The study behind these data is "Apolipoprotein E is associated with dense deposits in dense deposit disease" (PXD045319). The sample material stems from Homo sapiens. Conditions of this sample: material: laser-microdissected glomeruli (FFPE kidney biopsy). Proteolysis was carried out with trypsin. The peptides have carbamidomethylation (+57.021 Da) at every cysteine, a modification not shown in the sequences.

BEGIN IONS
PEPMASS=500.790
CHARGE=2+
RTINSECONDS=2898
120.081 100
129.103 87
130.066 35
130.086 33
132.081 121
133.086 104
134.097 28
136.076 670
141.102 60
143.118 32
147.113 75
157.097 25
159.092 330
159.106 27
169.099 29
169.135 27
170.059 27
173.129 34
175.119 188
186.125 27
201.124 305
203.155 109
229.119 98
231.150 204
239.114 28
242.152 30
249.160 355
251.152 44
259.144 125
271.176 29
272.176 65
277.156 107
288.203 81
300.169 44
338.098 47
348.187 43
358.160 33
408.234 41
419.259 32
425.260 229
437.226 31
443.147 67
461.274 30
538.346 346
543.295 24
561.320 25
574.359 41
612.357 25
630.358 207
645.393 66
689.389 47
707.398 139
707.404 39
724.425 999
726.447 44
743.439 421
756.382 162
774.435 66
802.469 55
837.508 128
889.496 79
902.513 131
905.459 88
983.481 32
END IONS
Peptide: YLWLHLR [99%]
PTMs: none
Theoretical neutral mass: 999.5654 Da
Explained intensity: 54%
Bonds covered: 6 of 6
Organism: Homo sapiens
Neutral mass: 999.565 Da
Order not fixed by the main ion series: none
Ions assigned: y1+ 175.119, y2+ 288.203, y3+ 425.260, y4+ 538.346, y5+ 724.425, y6+ 837.508, y6++ 419.259, b2+ 277.156, y2-NH3+ 271.176, y3-NH3+ 408.234, y5-NH3+ 707.398, b2-H2O+ 259.144, b5-H2O++ 348.187, a2+ 249.160, int LH 251.152, int LW-CO 272.176, int LW 300.169, immonium Y 136.076, immonium W 159.092
Probably co-isolated: DLEALLNSK/2 at m/z 501.78, with y1+ 147.113, b2+ 229.119, b3+ 358.160, y4+ 461.274, y5+ 574.359, y6+ 645.393, y7+ 774.435